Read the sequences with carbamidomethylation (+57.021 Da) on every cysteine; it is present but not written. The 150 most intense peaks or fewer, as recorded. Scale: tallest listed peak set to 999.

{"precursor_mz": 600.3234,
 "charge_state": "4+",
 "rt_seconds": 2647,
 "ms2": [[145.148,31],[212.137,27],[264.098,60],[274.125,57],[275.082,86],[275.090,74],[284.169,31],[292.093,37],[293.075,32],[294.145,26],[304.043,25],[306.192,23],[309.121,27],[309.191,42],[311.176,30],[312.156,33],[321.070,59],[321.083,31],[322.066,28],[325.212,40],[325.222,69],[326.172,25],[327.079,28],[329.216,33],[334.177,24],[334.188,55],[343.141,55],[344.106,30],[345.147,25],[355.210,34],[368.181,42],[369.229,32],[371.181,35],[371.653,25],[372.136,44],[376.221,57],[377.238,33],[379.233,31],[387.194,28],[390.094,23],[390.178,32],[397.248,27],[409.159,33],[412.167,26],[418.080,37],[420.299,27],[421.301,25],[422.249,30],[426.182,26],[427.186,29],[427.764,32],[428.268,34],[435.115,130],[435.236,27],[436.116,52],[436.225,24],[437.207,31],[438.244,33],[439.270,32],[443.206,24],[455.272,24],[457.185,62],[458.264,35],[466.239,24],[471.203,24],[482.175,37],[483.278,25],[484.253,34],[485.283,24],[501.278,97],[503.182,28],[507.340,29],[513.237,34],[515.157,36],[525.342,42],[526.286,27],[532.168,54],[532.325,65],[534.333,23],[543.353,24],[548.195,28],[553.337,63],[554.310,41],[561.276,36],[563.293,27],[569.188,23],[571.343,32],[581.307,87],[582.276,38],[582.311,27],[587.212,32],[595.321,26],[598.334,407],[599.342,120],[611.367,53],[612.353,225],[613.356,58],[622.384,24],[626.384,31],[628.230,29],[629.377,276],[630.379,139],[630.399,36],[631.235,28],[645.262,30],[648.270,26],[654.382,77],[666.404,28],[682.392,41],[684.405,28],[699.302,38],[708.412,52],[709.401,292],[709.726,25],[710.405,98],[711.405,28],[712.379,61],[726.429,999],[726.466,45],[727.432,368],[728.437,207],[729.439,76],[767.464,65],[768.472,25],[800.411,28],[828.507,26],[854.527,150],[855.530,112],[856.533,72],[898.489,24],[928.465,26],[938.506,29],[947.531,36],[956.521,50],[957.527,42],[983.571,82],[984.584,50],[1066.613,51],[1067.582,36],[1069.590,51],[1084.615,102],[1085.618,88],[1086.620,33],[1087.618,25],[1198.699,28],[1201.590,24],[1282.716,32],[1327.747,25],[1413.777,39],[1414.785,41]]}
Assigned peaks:
b2 274.125
int. CN 275.082
int. CC-28 293.075
int. CC 321.070
y6-17^2+ 355.210
int. CNP 372.136
y3 376.221
y7^2+ 427.764
y7^2+ 13C 428.268
int. CCN 435.115
int. CCN 13C 436.116
int. NPVK 439.270
int. KLSE 458.264
int. CNPV 471.203
y8-18^2+ 483.278
b8-18^2+ 484.253
int. PVKLS 525.342
int. CCNP 532.168
y4 532.325
b4 548.195
y5-18 611.367
y5-17 612.353
y5-17 13C 613.356
b5-17 628.230
y5 629.377
y5 13C 630.379
int. PVKLSE 654.382
y6-18 708.412
y6-17 709.401
y6-17 13C 710.405
y6-17 13C2 711.405
y6 726.429
y6 13C 727.432
y6 13C2 728.437
y6 13C3 729.439
y7 854.527
y7 13C 855.530
y7 13C2 856.533
y8 983.571
y9-18 1066.613
y9-17 1067.582
y9 1084.615
y9 13C 1085.618
y9 13C2 1086.620
y9 13C3 1087.618
b10 1201.590
y12 1413.777
y12 13C 1414.785
Suggested sequence: LCCNPVKLSEITEKPPRTQK
Est. probability: 99%
Elemental formula: C102H176N30O32S2
Monoisotopic mass: 2397.2508 Da
Precursor mass error: +5.7 ppm
Backbone bonds with an ion: 11 of 19
Source protein: NAD-dependent protein deacetylase sirtuin-1 (SIRT1, Q96EB6)
Position in protein: 500-519
Order not shown by the fragments: L1-C2, C3-N4, P5-L8, S9-E10, T18-K20

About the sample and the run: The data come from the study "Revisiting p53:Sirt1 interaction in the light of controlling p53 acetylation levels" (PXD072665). Derived from Homo sapiens. The proteins were cleaved with trypsin.